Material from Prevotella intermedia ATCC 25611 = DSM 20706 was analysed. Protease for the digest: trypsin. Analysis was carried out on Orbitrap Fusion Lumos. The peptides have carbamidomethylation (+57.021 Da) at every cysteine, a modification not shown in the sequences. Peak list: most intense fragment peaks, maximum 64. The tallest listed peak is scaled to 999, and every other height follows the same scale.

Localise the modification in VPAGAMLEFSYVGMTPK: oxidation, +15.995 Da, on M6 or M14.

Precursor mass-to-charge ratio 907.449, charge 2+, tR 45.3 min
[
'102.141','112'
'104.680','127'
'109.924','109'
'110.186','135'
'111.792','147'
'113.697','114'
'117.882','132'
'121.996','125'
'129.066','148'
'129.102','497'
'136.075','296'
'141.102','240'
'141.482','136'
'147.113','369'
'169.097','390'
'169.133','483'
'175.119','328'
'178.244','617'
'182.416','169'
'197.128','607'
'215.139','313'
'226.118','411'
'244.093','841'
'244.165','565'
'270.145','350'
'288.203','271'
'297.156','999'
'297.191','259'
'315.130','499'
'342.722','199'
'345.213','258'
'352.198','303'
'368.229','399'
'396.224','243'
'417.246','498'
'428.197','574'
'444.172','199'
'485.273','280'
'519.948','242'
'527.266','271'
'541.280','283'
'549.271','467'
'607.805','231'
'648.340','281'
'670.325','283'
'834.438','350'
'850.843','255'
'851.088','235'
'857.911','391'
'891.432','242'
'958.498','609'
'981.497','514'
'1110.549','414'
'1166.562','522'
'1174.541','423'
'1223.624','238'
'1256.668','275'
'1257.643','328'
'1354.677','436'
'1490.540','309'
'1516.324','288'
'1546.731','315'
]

Checked against y5 at 549.271, b11 at 1166.562 and y10 at 1174.541: M14 fits, no fit for M6. The site is M14, that is, VPAGAMLEFSYVGM[+15.9949]TPK.

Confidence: confident, 99%
Ions assigned: 297.156 (int(PAGA)) | 197.128 (b2) | 428.197 (int(PAGAM)) | 244.165 (y2) | 1166.562 (b11) | 129.102 (y1-H2O) | 169.133 (a2) | 549.271 (y5) | 1354.677 (y12-CH4SO) | 1174.541 (y10) | 1110.549 (y10-CH4SO) | 226.118 (int(PAG)) | 368.229 (a5) | 857.911 (y16++) | 147.113 (y1) | 834.438 (y8-CH4SO) | 1546.731 (y14) | 136.075 (Imm-Y) | 541.280 (int(PAGAML)) | 648.340 (y6) | 485.273 (y5-CH4SO) | 527.266 (b6) | 345.213 (y3) | 396.224 (b5) | 1223.624 (y11-CH4SO)